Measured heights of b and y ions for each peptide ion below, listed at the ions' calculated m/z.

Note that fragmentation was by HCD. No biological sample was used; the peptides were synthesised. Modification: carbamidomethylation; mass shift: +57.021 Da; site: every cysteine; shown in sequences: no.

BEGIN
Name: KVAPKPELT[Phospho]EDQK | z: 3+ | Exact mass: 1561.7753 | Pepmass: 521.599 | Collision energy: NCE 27
147.113 -> I=160 <y1>
228.171 -> I=133 <b2>
275.171 -> I=706 <y2>
299.208 -> I=133 <b3>
375.729 -> I=27 <b7 2+>
390.198 -> I=67 <y3>
396.261 -> I=27 <b4>
432.271 -> I=53 <b8 2+>
519.241 -> I=133 <y4>
520.221 -> I=253 <y8 2+>
524.355 -> I=147 <b5>
587.299 -> I=173 <b10 2+>
632.795 -> I=373 <y10 2+>
644.813 -> I=746 <b11 2+>
668.313 -> I=999 <y11 2+>
708.842 -> I=67 <b12 2+>
717.847 -> I=639 <y12 2+>
863.535 -> I=27 <b8>
1039.434 -> I=266 <y8>
END

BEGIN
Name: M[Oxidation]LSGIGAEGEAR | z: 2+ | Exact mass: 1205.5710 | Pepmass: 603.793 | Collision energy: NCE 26
175.119 -> I=30 <y1>
246.156 -> I=80 <y2>
261.127 -> I=539 <b2>
348.159 -> I=190 <b3>
375.199 -> I=10 <y3>
401.706 -> I=10 <y8 2+>
405.180 -> I=140 <b4>
432.220 -> I=110 <y4>
473.733 -> I=40 <y10 2+>
518.264 -> I=220 <b5>
561.263 -> I=130 <y5>
575.286 -> I=30 <b6>
632.300 -> I=120 <y6>
646.323 -> I=20 <b7>
689.321 -> I=999 <y7>
775.365 -> I=20 <b8>
802.405 -> I=120 <y8>
859.427 -> I=430 <y9>
946.459 -> I=789 <y10>
961.430 -> I=10 <b10>
1059.543 -> I=40 <y11>
END

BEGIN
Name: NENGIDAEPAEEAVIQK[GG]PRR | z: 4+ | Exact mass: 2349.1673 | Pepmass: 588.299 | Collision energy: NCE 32
175.119 -> I=50 <y1>
244.093 -> I=60 <b2>
358.136 -> I=20 <b3>
399.738 -> I=20 <y5 2+>
415.157 -> I=60 <b4>
428.273 -> I=10 <y3>
456.280 -> I=90 <y6 2+>
503.283 -> I=320 <y12 3+>
505.815 -> I=90 <y7 2+>
528.241 -> I=30 <b5>
541.333 -> I=210 <y8 2+>
605.854 -> I=240 <y9 2+>
643.268 -> I=70 <b6>
670.376 -> I=480 <y10 2+>
705.894 -> I=440 <y11 2+>
714.305 -> I=40 <b7>
754.421 -> I=999 <y12 2+>
818.942 -> I=30 <y13 2+>
843.348 -> I=40 <b8>
854.460 -> I=40 <y14 2+>
911.553 -> I=10 <y6>
911.974 -> I=80 <y15 2+>
END

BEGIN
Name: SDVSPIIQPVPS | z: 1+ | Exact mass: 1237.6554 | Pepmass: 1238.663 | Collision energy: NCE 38
203.066 -> I=100 <b2>
203.103 -> I=999 <y2>
302.135 -> I=260 <b3>
302.171 -> I=50 <y3>
389.167 -> I=250 <b4>
486.219 -> I=280 <b5>
599.304 -> I=100 <b6>
712.388 -> I=20 <b7>
END

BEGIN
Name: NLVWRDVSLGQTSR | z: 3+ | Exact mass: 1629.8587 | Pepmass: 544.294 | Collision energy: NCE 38
175.119 -> I=200 <y1>
228.134 -> I=220 <b2>
246.132 -> I=20 <y4 2+>
262.151 -> I=60 <y2>
327.203 -> I=100 <b3>
363.199 -> I=120 <y3>
491.257 -> I=80 <y4>
548.279 -> I=509 <y5>
559.799 -> I=100 <y10 2+>
652.839 -> I=609 <y11 2+>
661.363 -> I=150 <y6>
669.383 -> I=40 <b5>
702.373 -> I=999 <y12 2+>
748.395 -> I=230 <y7>
758.915 -> I=50 <y13 2+>
784.410 -> I=80 <b6>
847.463 -> I=100 <y8>
883.478 -> I=20 <b7>
962.490 -> I=130 <y9>
970.510 -> I=50 <b8>
END

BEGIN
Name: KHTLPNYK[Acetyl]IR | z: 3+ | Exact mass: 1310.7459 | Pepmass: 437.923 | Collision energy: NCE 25
175.119 -> I=190 <y1>
184.108 -> I=10 <b3 2+>
229.658 -> I=40 <y3 2+>
240.650 -> I=40 <b4 2+>
266.161 -> I=140 <b2>
288.203 -> I=649 <y2>
289.176 -> I=90 <b5 2+>
311.190 -> I=220 <y4 2+>
346.198 -> I=120 <b6 2+>
367.209 -> I=110 <b3>
368.211 -> I=20 <y5 2+>
416.737 -> I=999 <y6 2+>
427.730 -> I=60 <b7 2+>
458.309 -> I=839 <y3>
473.279 -> I=80 <y7 2+>
480.293 -> I=490 <b4>
512.782 -> I=50 <b8 2+>
592.333 -> I=60 <y9 2+>
621.372 -> I=899 <y4>
691.389 -> I=200 <b6>
735.415 -> I=370 <y5>
832.468 -> I=180 <y6>
854.452 -> I=140 <b7>
END

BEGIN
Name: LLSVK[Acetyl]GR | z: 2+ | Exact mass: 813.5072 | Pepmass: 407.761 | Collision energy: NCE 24
227.175 -> I=170 <b2>
232.140 -> I=30 <y2>
294.677 -> I=40 <y5 2+>
314.207 -> I=20 <b3>
351.219 -> I=30 <y6 2+>
402.246 -> I=90 <y3>
501.314 -> I=80 <y4>
588.346 -> I=999 <y5>
701.430 -> I=100 <y6>
END

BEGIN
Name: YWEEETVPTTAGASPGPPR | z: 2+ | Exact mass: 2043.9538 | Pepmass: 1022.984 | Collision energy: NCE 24
350.150 -> I=40 <b2>
479.193 -> I=30 <b3>
523.299 -> I=70 <y5>
608.235 -> I=30 <b4>
610.331 -> I=40 <y6>
737.278 -> I=40 <b5>
738.389 -> I=60 <y8>
809.426 -> I=40 <y9>
838.325 -> I=60 <b6>
910.474 -> I=10 <y10>
937.394 -> I=100 <b7>
1011.522 -> I=20 <y11>
1108.575 -> I=999 <y12>
1207.643 -> I=70 <y13>
1308.691 -> I=60 <y14>
1437.733 -> I=20 <y15>
1566.776 -> I=20 <y16>
1695.818 -> I=10 <y17>
END

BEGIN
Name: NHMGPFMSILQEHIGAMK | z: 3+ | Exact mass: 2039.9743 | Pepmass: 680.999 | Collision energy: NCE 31
147.113 -> I=220 <y1>
252.109 -> I=999 <b2>
278.153 -> I=130 <y2>
328.681 -> I=40 <y6 2+>
349.190 -> I=60 <y3>
383.150 -> I=390 <b3>
393.202 -> I=20 <y7 2+>
406.212 -> I=360 <y4>
408.170 -> I=60 <b7 2+>
440.171 -> I=190 <b4>
451.686 -> I=110 <b8 2+>
457.232 -> I=20 <y8 2+>
513.774 -> I=220 <y9 2+>
519.296 -> I=250 <y5>
537.224 -> I=20 <b5>
570.316 -> I=20 <y10 2+>
613.832 -> I=50 <y11 2+>
656.355 -> I=360 <y6>
679.352 -> I=60 <y12 2+>
684.292 -> I=370 <b6>
761.850 -> I=70 <b13 2+>
785.397 -> I=420 <y7>
801.413 -> I=120 <y14 2+>
815.333 -> I=220 <b7>
818.392 -> I=20 <b14 2+>
829.923 -> I=200 <y15 2+>
846.903 -> I=50 <b15 2+>
882.421 -> I=100 <b16 2+>
895.444 -> I=200 <y16 2+>
902.365 -> I=360 <b8>
913.456 -> I=519 <y8>
947.942 -> I=10 <b17 2+>
1015.449 -> I=230 <b9>
1026.540 -> I=659 <y9>
1128.533 -> I=70 <b10>
1139.624 -> I=150 <y10>
1226.656 -> I=280 <y11>
1256.591 -> I=20 <b11>
1357.697 -> I=100 <y12>
1385.634 -> I=50 <b12>
1504.765 -> I=30 <y13>
END

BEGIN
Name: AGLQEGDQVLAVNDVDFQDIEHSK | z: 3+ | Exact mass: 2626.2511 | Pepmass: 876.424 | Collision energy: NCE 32
129.066 -> I=70 <b2>
147.113 -> I=60 <y1>
234.145 -> I=230 <y2>
242.150 -> I=759 <b3>
370.208 -> I=260 <b4>
371.204 -> I=659 <y3>
428.712 -> I=30 <y7 2+>
499.251 -> I=240 <b5>
500.246 -> I=519 <y4>
502.246 -> I=150 <y8 2+>
559.759 -> I=80 <y9 2+>
609.293 -> I=90 <y10 2+>
613.330 -> I=370 <y5>
666.807 -> I=40 <y11 2+>
671.299 -> I=140 <b7>
723.828 -> I=180 <y12 2+>
728.357 -> I=569 <y6>
773.363 -> I=120 <y13 2+>
799.358 -> I=270 <b8>
808.881 -> I=140 <y14 2+>
856.416 -> I=370 <y7>
865.423 -> I=150 <y15 2+>
898.427 -> I=539 <b9>
914.957 -> I=60 <y16 2+>
978.987 -> I=40 <y17 2+>
1003.484 -> I=589 <y8>
1011.511 -> I=170 <b10>
1065.011 -> I=110 <y19 2+>
1082.548 -> I=170 <b11>
1118.511 -> I=999 <y9>
1129.532 -> I=70 <y20 2+>
1181.616 -> I=40 <b12>
1217.580 -> I=400 <y10>
1332.607 -> I=330 <y11>
1410.686 -> I=30 <b14>
1446.650 -> I=829 <y12>
1545.718 -> I=310 <y13>
1616.755 -> I=370 <y14>
1729.839 -> I=190 <y15>
1828.908 -> I=40 <y16>
END

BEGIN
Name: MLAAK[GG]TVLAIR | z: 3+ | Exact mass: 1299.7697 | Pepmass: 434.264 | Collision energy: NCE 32
175.119 -> I=400 <y1>
245.132 -> I=240 <b2>
288.203 -> I=170 <y2>
316.169 -> I=90 <b3>
359.240 -> I=460 <y3>
387.206 -> I=30 <b4>
457.793 -> I=80 <y7 2+>
472.324 -> I=999 <y4>
493.311 -> I=40 <y8 2+>
528.830 -> I=20 <y9 2+>
571.393 -> I=360 <y5>
672.440 -> I=609 <y6>
730.392 -> I=30 <b6>
914.578 -> I=100 <y7>
985.615 -> I=40 <y8>
END